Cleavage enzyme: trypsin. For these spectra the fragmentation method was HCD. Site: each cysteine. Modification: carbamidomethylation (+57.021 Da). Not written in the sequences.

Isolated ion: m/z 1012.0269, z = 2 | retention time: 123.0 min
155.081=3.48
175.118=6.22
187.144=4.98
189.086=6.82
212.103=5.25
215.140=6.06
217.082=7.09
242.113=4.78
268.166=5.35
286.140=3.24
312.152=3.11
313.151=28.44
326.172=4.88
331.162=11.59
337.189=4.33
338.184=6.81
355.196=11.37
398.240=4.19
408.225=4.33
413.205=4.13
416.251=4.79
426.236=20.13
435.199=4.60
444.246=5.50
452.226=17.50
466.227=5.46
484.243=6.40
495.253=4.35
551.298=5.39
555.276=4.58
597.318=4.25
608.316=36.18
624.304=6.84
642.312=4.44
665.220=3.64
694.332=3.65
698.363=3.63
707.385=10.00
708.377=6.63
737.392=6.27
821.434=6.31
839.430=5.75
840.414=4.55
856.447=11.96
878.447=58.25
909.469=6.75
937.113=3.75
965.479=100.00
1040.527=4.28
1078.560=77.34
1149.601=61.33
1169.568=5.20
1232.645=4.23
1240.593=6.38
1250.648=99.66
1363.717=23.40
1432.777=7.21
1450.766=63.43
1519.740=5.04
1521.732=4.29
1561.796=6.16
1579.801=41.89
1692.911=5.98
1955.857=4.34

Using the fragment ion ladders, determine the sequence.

The precursor appears at m/z 1012.0269 with charge 2+; its neutral mass is 2022.039 Da.

y ladder as read from the C-terminus, with water plus a proton (19.018) as the base:
y1 175.118: +156.100 = R
y2 338.184: +163.066 = Y
y3 452.226: +114.042 = N
y4 551.298: +99.072 = V
y5 608.316: +57.018 = G
y6 707.385: +99.069 = V
y7 821.434: +114.049 = N
y8 878.447: +57.013 = G
y9 965.479: +87.032 = S
y10 1078.560: +113.081 = L/I
y11 1149.601: +71.041 = A
y12 1250.648: +101.047 = T
y14 1450.766: +200.118 = perhaps L/I + S, or T + V (order unknown)
y15 1579.801: +129.035 = E
From the last y ion to the whole peptide (MH+): 443.25 = a stretch that the mass alone does not identify

Here is the b series, read from the N-terminus and starting from a proton (1.007):
b(n) 331.162: +330.155 = a stretch that the mass alone does not identify
b(n) 444.246: +113.084 = L/I

Reading, N- to C-terminus: (330.155 Da)LE(200.118 Da)TALSGNVGVNYR (unresolved stretches are given as masses). L is written for L/I.

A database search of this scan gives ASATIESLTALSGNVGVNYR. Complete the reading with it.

The gap of 330.155 is ASAT, calculated 330.154.
The gap of 200.118 is SL, calculated 200.116.
Peptide mass: 2022.038 Da (calculated).

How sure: near certain
Peak labels: y(9)+ at 965.479 | y(12)+ at 1250.648 | y(10)+ at 1078.560 | y(14)+ at 1450.766 | y(11)+ at 1149.601 | y(8)+ at 878.447 | y(15)+ at 1579.801 | y(5)+ at 608.316 | b(4)-H2O+ at 313.151 | b(5)-H2O+ at 426.236 | y(3)+ at 452.226 | b(9)-H2O+ at 856.447 | b(4)+ at 331.162 | y(6)+ at 707.385 | internal ES at 217.082 | internal ES-CO at 189.086 | y(2)+ at 338.184 | y(7)+ at 821.434 | y(1)+ at 175.118 | y(15)-H2O+ at 1561.796 | internal TI at 215.140 | b(5)+ at 444.246 | y(4)+ at 551.298 | b(3)-H2O+ at 212.103 | internal TI-CO at 187.144 | a(5)+ at 416.251 | y(3)-NH3+ at 435.199 | b(6)-H2O+ at 555.276 | b(7)-H2O+ at 642.312 | y(12)-H2O+ at 1232.645